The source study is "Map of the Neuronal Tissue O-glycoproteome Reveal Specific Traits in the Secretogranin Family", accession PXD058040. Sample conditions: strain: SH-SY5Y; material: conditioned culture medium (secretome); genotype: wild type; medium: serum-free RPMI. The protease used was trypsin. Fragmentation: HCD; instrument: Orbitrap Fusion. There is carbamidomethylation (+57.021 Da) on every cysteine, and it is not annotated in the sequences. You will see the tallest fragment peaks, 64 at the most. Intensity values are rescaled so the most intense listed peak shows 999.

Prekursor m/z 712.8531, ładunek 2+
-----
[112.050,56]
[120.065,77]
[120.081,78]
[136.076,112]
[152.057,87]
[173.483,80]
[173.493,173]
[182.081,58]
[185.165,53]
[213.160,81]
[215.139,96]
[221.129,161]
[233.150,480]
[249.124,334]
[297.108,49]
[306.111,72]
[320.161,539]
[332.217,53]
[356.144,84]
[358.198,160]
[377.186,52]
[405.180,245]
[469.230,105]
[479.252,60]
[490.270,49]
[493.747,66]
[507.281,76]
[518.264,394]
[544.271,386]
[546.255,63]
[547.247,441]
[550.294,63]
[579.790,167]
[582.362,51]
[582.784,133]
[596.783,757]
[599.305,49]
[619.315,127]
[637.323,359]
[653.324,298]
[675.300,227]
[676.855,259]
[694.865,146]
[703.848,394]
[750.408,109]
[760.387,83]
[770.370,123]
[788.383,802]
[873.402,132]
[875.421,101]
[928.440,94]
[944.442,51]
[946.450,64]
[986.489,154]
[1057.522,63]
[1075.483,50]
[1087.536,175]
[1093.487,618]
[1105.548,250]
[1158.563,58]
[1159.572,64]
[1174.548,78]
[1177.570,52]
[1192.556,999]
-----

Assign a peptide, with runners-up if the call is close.
- TFAPEEISAM(+15.99)VLT [0.99]

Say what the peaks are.
120.07 (y(1)), 120.08 (imm F), 185.17 (int. VL-CO), 213.16 (int. VL), 215.14 (y(2)-H2O), 221.13 (a(2)), 233.15 (y(2)), 249.12 (b(2)), 306.11 (int. SAM(+15.99)), 320.16 (b(3)), 332.22 (y(3)), 356.14 (int. PEE), 405.18 (int. SAM(+15.99)V), 469.23 (int. PEEI), 479.25 (y(4)), 518.26 (a(5)), 546.26 (b(5)), 550.29 (y(5)), 619.32 (y(6)-H2O), 637.32 (y(6)), 675.30 (b(6)), 703.85 (p-H2O++), 750.41 (y(7)), 760.39 (a(7)), 770.37 (b(7)-H2O), 788.38 (b(7)), 875.42 (b(8)), 928.44 (b(9)-H2O), 946.45 (b(9)), 1075.48 (b(10)-H2O), 1087.54 (y(10)-H2O), 1093.49 (b(10)), 1105.55 (y(10)), 1158.56 (y(11)-H2O), 1159.57 (y(11)-H2O M+1), 1174.55 (b(11)-H2O), 1192.56 (b(11))

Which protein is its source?
Endoplasmic reticulum chaperone BiP (HSPA5, P11021), residues 139 to 151.

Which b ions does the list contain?
b2, b3, b5, b6, b7, b8, b9, b10 and b11.